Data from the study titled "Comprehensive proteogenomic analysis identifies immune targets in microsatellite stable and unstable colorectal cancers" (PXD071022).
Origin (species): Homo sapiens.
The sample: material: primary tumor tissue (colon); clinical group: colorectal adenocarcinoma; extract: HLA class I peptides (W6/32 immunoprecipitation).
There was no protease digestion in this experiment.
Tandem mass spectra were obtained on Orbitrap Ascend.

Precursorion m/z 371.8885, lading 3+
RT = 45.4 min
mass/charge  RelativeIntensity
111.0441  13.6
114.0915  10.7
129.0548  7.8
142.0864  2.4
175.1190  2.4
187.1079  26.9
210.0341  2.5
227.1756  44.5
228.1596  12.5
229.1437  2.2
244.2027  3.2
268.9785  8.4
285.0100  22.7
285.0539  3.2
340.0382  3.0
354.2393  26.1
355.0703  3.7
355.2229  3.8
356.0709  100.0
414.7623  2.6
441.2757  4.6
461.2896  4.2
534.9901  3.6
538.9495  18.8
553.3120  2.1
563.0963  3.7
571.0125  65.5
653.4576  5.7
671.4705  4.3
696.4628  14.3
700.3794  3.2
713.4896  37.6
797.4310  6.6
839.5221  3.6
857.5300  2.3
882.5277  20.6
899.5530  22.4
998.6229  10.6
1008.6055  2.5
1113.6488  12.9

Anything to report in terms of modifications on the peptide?
Nope.

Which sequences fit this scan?
1. DVADLRRLR [near certain, 99%]

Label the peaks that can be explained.
175.1190 y1, 713.4896 y5, 414.7623 y6²⁺, 899.5530 y7, 998.6229 y8, 696.4628 y5-NH3, 882.5277 y7-NH3, 441.2757 y7-H2O²⁺, 187.1079 a2, 1113.6488 prec